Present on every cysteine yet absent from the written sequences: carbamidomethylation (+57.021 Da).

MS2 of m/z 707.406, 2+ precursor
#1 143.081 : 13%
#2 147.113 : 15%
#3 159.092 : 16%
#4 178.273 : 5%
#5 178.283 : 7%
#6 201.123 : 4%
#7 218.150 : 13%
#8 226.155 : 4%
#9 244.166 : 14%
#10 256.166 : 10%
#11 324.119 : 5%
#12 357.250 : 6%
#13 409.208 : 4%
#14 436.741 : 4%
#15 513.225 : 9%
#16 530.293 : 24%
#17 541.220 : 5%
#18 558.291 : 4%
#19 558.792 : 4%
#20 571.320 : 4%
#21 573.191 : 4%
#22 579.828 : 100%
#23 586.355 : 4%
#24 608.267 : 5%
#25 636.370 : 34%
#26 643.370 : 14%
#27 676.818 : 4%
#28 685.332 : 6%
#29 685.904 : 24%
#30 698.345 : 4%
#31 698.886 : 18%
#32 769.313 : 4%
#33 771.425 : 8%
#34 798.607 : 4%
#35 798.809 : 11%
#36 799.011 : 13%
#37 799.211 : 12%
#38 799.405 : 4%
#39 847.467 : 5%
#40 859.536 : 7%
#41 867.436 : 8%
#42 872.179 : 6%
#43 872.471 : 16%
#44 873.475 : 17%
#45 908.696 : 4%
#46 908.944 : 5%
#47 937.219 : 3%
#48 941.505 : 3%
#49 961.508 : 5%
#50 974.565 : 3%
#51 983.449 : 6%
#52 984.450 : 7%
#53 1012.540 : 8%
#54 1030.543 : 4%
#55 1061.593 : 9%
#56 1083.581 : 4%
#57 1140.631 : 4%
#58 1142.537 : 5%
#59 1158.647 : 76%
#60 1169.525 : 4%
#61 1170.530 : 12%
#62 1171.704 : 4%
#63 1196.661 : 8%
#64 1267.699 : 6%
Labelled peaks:
| m/z | ion |
|---|---|
| 147.113 | y1 |
| 218.150 | y2 |
| 859.536 | y8 |
| 974.565 | y9 |
| 1061.593 | y10 |
| 1158.647 | y11 |
| 579.828 | y11²⁺ |
| 636.370 | y12²⁺ |
| 143.081 | b1 |
| 256.166 | b2 |
| 1012.540 | b9 |
| 1083.581 | b10 |
| 1196.661 | b11 |
| 1267.699 | b12 |
| 201.123 | y2-NH3 |
| 1140.631 | y11-H2O |
| 571.320 | y11-NH3²⁺ |
| 698.886 | parent-NH3²⁺ |
Sequence: (+43.01)-VLPSDTLRSALAK (prob. 85%)
Elemental formula: C61H108N18O20 | Matched intensity: 49% | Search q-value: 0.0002 | Neutral mass: 1412.797 Da

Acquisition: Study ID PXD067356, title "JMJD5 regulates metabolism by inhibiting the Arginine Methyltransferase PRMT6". Species in the dataset: Homo sapiens and Mus musculus. Recorded for this sample: genotype: JMJD5 wild type. Peptides were produced with trypsin as the protease. Instrument: Orbitrap Fusion Lumos, HCD.